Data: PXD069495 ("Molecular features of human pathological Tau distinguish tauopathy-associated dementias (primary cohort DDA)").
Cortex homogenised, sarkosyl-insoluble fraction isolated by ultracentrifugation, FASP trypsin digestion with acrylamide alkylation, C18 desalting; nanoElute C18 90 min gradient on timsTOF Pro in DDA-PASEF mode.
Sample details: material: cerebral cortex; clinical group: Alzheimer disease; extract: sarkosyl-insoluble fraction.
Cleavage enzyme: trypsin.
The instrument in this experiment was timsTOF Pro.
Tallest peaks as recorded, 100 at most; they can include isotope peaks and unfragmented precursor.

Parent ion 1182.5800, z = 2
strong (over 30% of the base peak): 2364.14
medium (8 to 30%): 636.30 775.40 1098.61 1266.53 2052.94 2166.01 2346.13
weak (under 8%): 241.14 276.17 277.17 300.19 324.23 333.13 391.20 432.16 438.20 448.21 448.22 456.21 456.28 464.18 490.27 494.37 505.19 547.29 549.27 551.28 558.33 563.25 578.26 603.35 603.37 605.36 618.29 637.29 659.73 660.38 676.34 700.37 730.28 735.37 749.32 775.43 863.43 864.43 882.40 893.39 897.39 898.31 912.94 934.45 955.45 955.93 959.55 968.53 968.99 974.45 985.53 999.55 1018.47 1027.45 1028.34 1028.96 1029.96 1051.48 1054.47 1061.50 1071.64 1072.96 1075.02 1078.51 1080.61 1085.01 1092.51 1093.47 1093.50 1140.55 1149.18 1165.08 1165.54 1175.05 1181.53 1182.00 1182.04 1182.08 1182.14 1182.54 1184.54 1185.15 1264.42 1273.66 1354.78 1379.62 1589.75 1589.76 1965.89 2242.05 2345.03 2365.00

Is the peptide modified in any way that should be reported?
Yes, the peptide carries propionamide on C12.

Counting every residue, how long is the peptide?
Its length is 22 residues.

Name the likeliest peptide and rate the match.
1. VVISGFGDPLIC[+71.0371]DNQVSTGDTR (confidence 99%)

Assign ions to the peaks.
| m/z | ion |
|---|---|
| 276.17 | y2 |
| 448.21 | y4 |
| 549.27 | y5 |
| 636.30 | y6 |
| 735.37 | y7 |
| 863.43 | y8 |
| 1092.51 | y10 |
| 1266.53 | y11 |
| 1379.62 | y12 |
| 1589.76 | y14 |
| 1965.89 | y18 |
| 2052.94 | y19 |
| 2166.01 | y20 |
| 456.28 | b5 |
| 603.35 | b6 |
| 660.38 | b7 |
| 775.40 | b8 |
| 985.53 | b10 |
| 1098.61 | b11 |
| 618.29 | y6-H2O |
| 974.45 | y18-H2O++ |
| 1018.47 | y19-NH3++ |
| 1080.61 | b11-H2O |
| 2364.14 | parent |
| 300.19 | internal VIS |
| 324.23 | internal PLI |

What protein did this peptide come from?
Agrin (AGRN, O00468), residues 92 to 113.

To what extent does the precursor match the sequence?
The calculated m/z is 1182.5786, so the error is +1.2 ppm.

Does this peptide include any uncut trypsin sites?
No missed sites.